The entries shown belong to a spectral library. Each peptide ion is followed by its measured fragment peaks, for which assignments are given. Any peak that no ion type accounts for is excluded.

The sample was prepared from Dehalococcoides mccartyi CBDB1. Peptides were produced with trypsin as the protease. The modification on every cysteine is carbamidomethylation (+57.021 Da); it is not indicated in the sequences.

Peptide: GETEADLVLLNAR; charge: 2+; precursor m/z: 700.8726
187.07[14] = b2
213.09[10] = ET-18 internal
231.10[16] = ET internal
246.16[20] = y2
288.12[10] = b3
360.20[27] = y3
399.15[11] = b4-18
417.16[11] = b4
470.19[19] = b5-18
473.28[64] = y4
585.22[12] = b6-18
586.37[100] = y5
685.44[88] = y6
698.30[10] = b7-18
716.31[10] = b7
798.52[46] = y7
913.55[80] = y8
984.58[81] = y9
1113.63[28] = y10
1214.67[10] = y11
Estimated confidence: 0.99

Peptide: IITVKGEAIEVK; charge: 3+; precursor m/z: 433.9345
129.10[62] = y1-18
130.09[11] = y1-17
147.11[17] = y1
173.13[59] = TV-28 internal
187.14[6] = IT-28 internal
197.13[6] = IT-18 internal
199.18[100] = a2
201.12[12] = TV internal
215.14[7] = IT internal
227.18[18] = b2
228.17[8] = y2-18
246.18[32] = y2
375.22[6] = y3
428.74[12] = y8-17^2+
437.26[62] = y8^2+
486.79[14] = y9^2+
537.31[87] = y10^2+
559.34[10] = y5
584.85[13] = y11-18^2+
593.86[35] = y11^2+
727.40[11] = y7-18
745.41[79] = y7
873.50[67] = y8
972.57[8] = y9
Estimated confidence: 0.99

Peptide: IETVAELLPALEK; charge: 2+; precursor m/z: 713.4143
173.13[17] = TV-28 internal
201.12[7] = TV internal
215.14[27] = a2
243.13[42] = b2
276.15[9] = y2
314.17[5] = AEL internal
326.17[26] = b3-18
344.18[32] = b3
401.20[11] = ETVA internal
411.22[6] = PALE internal
425.24[16] = b4-18
496.28[8] = b5-18
514.29[8] = b5
557.33[74] = y5
625.32[6] = b6-18
652.40[6] = y6-18
670.42[35] = y6
704.41[11] = precursor-18^2+
738.41[5] = b7-18
756.42[9] = b7
783.50[32] = y7
851.49[6] = b8-18
912.54[46] = y8
983.58[100] = y9
1082.64[26] = y10
1183.69[49] = y11
Estimated confidence: 0.99

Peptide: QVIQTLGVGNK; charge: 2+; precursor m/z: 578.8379
129.10[14] = y1-18
147.11[9] = y1
185.16[17] = VI-28 internal
200.14[38] = a2
210.12[11] = b2-18
213.16[6] = VI internal
228.13[23] = b2
242.15[13] = IQ internal
318.18[17] = y3
341.22[13] = b3
399.73[14] = y8-18^2+
417.25[6] = y4
452.25[6] = b4-17
474.27[27] = y5
553.30[9] = b5-17
569.83[100] = precursor-18^2+
587.35[21] = y6
665.40[7] = b6-18
688.40[40] = y7
799.43[24] = y8-17
816.46[31] = y8
929.54[74] = y9
Estimated confidence: 0.99

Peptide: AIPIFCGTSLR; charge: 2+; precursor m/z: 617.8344
157.13[16] = a2
183.15[33] = IP-28 internal
185.13[4] = b2
211.14[19] = IP internal
282.18[3] = b3
358.21[5] = y3-17
420.71[2] = y7^2+
476.28[2] = y4
525.77[100] = y9^2+
533.31[8] = y5
693.33[13] = y6
840.40[64] = y7
953.48[12] = y8
1050.54[33] = y9
Estimated confidence: 0.99